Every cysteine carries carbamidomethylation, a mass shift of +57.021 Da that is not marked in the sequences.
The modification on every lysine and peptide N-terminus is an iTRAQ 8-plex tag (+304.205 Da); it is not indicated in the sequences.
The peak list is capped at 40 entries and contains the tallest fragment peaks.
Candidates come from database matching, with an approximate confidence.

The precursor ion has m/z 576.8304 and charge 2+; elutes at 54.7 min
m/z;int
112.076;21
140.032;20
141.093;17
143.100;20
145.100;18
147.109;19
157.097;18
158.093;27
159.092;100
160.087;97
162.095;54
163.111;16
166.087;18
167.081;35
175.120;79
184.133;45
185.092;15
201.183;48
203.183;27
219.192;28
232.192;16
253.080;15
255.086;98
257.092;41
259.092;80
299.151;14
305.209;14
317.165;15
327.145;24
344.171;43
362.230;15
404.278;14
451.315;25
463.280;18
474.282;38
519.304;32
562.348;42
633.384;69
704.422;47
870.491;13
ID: GTVAAPSVF - 95%; or GTAVAICR with an M+1 precursor - 5%
More than one sequence is compatible with the scan.
Formula: C46[13C]7H85N12[15N]O15 | Matched intensity: 17% | Source protein: Immunoglobulin kappa light chain (P0DOX7) | Position in protein: 108-116 | Organism: Homo sapiens | Neutral mass: 1151.646 Da | Residues the ladder does not order: P6-V8
Peak assignments under the best match: 166.09 y1 | 305.21 whole tag | 362.23 b1 | 463.28 b2 | 562.35 b3 | 633.38 b4 | 704.42 b5 | 870.49 b7-H2O

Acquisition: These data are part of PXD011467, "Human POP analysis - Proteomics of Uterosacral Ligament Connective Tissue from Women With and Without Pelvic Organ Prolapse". Origin (species): Homo sapiens. Experimental condition: material: uterosacral ligament connective tissue. Protease used: trypsin. Spectrometer: Q Exactive.